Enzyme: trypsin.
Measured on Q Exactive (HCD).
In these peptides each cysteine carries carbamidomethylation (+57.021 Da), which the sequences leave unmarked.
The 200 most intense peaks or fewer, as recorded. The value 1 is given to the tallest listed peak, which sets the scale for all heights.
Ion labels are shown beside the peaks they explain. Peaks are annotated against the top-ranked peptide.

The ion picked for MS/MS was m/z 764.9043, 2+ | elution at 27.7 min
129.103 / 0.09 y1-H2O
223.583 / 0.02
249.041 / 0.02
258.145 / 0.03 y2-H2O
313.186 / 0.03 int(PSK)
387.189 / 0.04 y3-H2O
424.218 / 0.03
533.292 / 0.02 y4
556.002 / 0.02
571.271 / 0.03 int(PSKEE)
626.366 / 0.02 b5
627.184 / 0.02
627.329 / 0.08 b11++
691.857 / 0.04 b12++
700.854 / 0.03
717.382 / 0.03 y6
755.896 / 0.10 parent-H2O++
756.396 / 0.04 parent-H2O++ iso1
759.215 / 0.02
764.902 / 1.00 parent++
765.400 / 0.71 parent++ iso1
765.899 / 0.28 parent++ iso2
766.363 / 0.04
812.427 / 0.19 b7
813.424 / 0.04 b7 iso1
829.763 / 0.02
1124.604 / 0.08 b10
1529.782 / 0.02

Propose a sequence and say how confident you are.
RIQEVGEPSKEEK, probability 0.99